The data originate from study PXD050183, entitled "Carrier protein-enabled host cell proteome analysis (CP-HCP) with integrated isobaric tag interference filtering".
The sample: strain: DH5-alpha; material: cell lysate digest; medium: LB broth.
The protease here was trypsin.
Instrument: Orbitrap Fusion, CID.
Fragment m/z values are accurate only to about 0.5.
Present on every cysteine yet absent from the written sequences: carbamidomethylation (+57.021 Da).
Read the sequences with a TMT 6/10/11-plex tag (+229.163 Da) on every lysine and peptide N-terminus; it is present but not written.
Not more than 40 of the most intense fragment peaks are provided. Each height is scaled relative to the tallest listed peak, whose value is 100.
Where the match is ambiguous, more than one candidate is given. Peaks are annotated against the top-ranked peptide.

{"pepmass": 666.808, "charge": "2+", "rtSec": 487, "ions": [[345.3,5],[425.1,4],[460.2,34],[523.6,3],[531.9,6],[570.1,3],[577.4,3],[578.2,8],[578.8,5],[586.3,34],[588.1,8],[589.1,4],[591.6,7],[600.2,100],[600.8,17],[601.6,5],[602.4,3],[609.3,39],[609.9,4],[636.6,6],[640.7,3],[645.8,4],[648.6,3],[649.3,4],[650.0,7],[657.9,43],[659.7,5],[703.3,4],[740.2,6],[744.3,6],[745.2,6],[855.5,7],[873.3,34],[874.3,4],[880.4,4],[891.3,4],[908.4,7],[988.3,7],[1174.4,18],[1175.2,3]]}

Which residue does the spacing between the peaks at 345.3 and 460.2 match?
The gap comes to 114.9. The residue that fits is aspartate (D), residue mass 115.0.

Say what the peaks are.
mz,ion
425.1,y4+
588.1,y5+
744.3,y6+
873.3,y7+
345.3,b1+
460.2,b2+
908.4,b5+
600.2,b8++
570.1,y5-H2O+
891.3,b5-NH3+
880.4,a5+
657.9,parent-H2O++
874.3,y7+ 13C

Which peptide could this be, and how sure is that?
DDERYPGHD, 99%

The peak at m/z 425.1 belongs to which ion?
mz=425.1; ion=y4+; description=the last 4 residues (PGHD), charge 1+

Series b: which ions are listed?
b1, b2, b5 and b8.